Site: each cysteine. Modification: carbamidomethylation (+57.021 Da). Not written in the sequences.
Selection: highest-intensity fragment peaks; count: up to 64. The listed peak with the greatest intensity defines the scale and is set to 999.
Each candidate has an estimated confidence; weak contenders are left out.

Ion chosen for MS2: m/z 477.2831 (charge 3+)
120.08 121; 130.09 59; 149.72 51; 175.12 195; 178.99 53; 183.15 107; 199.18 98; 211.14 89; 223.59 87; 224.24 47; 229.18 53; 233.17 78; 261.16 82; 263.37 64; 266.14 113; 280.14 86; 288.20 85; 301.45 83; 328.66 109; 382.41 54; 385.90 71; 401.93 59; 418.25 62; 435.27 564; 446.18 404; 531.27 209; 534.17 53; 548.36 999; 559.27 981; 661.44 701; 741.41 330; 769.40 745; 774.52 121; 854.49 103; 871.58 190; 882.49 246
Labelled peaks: y1+ +R (175.12) | y2+ +L (288.20) | y3+ +F (435.27) | y4+ +I (548.36) | y5+ +I (661.44) | y6+ +L (774.52) | y7+ +P (871.58) | b3+ +REC (446.18) | b3++ (223.59) | b4+ +L (559.27) | b4++ (280.14) | b5++ +P (328.66) | b6+ +L (769.40) | b7+ +I (882.49) | y3-NH3+ (418.25) | a4+ (531.27) | a6+ (741.41) | a7+ (854.49) | LP-CO internal (183.15) | LP internal (211.14) | IF-CO internal (233.17) | IF internal (261.16) | immonium F (120.08)
Best match: RECLPLIIFLR [confident, 99%]
Share of listed intensity explained: 89%; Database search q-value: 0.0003; From protein: Small ribosomal subunit protein eS4 (rps4x, Q642H9); Residues: 39-49; Observed mass: 1428.827 Da; Order not fixed by the main ion series: R1-C3

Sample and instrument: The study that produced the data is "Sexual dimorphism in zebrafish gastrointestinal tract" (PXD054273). Organism of origin: Danio rerio. Experimental condition: material: gastrointestinal tract. Peptides were produced with trypsin as the protease. Instrument: Q Exactive HF (fragmentation by HCD).